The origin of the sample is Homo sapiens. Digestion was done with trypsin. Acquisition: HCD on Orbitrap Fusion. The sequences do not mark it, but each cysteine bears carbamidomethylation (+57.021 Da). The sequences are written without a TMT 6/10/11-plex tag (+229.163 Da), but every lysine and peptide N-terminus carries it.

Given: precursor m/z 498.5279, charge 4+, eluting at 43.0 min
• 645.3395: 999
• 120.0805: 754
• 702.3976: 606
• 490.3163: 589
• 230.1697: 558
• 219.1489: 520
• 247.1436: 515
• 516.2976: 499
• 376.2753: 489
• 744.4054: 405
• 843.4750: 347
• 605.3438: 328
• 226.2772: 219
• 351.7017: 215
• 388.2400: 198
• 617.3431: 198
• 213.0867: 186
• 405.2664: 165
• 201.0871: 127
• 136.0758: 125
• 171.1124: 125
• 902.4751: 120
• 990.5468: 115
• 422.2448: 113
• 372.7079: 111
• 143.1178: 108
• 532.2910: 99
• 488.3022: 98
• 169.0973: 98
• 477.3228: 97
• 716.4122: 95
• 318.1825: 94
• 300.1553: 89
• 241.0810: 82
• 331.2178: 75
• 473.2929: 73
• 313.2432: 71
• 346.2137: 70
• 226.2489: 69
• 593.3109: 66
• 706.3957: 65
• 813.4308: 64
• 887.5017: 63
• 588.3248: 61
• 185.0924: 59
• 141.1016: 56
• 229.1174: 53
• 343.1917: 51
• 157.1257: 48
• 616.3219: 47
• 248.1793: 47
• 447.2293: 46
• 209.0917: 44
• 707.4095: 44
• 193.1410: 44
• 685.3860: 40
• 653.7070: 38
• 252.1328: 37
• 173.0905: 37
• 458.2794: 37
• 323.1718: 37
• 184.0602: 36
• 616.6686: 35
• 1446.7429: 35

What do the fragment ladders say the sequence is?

The precursor, m/z 498.5279 with charge state 4+, has neutral mass 1990.082 Da.

y ions read from the C-terminal end; the starting point is water plus a proton (19.018):
y1 376.2753: +357.2575 = K(+229.16)
y2 490.3163: +114.0410 = N
y3 605.3438: +115.0275 = D
y4 702.3976: +97.0538 = P
y6 902.4751: +200.0775 = a gap consistent with A + E
Intact peptide (MH+) less the final y ion: 1088.61 = a stretch of undetermined residues

The b ladder begins at 1.007 (a proton) and is read from the N-terminus:
b1 331.2178: +330.2105 = T with the terminal +229.16
b2 388.2400: +57.0222 = G
b3 516.2976: +128.0576 = Q
b4 645.3395: +129.0419 = E
b5 744.4054: +99.0659 = V
b6 843.4750: +99.0696 = V
b7 990.5468: +147.0718 = F

Given the precursor mass, the b ion at 990.5468 and the y ion at 902.4751 break bonds that are 99.08 apart: V

Sequence with mass gaps: TGQEVVFV<gap 200.0775>PDNK.

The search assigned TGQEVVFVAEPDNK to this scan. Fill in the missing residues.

200.0775: AE, 200.080 by calculation
The peptide's calculated mass is 1990.078 Da.

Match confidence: near certain
Explained peaks:
- 376.28: y1
- 490.32: y2
- 605.34: y3
- 702.40: y4
- 351.70: y4²⁺
- 902.48: y6
- 331.22: b1
- 388.24: b2
- 516.30: b3
- 645.34: b4
- 744.41: b5
- 843.48: b6
- 990.55: b7
- 473.29: y2-NH3
- 588.32: y3-NH3
- 343.19: y4-NH3²⁺
- 813.43: y5-H2O
- 488.30: a3
- 617.34: a4
- 716.41: a5
- 143.12: internal VA-CO
- 171.11: internal VA
- 173.09: internal AE-CO
- 185.09: internal PD-CO
- 201.09: internal AE
- 213.09: internal PD
- 219.15: internal VF-CO
- 229.12: internal EV
- 247.14: internal VF
- 300.16: internal VAE
- 318.18: internal FVA
- 346.21: internal VVF
- 120.08: immonium F
- 230.17: whole tag